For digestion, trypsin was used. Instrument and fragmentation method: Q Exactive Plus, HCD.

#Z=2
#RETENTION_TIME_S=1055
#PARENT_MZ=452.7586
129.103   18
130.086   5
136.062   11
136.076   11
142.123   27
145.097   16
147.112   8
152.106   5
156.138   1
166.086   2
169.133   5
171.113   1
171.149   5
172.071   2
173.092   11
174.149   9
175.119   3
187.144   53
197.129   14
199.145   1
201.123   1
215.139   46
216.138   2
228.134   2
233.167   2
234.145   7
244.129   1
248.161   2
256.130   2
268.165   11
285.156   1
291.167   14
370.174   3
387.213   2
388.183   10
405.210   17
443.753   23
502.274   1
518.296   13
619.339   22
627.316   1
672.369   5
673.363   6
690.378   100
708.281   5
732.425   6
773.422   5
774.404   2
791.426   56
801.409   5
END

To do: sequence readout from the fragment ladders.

The neutral mass of the precursor (m/z 452.7586, 2+) is 903.503 Da.

The y ladder begins at 19.018 (water plus a proton) and is read from the C-terminus:
y1 147.112: +128.094 = K
y2 234.145: +87.033 = S
y3 291.167: +57.022 = G
y4 405.210: +114.043 = N
y5 518.296: +113.086 = L/I
y6 619.339: +101.043 = T
y7 690.378: +71.039 = A
y8 791.426: +101.048 = T
Whole peptide (MH+) minus the last y ion: 113.08 = L/I

ITATLNGSK is the matched peptide, and its calculated mass is 903.503 Da. The mass differences alone cannot distinguish L from I.

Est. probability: 99%
Annotated peaks:
- 147.11: y1
- 234.15: y2
- 291.17: y3
- 405.21: y4
- 518.30: y5
- 619.34: y6
- 690.38: y7
- 791.43: y8
- 215.14: b2
- 129.10: y1-18
- 130.09: y1-17
- 388.18: y4-17
- 672.37: y7-18
- 773.42: y8-18
- 774.40: y8-17
- 387.21: y8-18^2
- 197.13: b2-18
- 268.17: b3-18
- 187.14: a2
- 443.75: p-18^2
- 145.10: internal TA-28
- 172.07: internal NG
- 173.09: internal TA
- 228.13: internal LN
- 285.16: internal LNG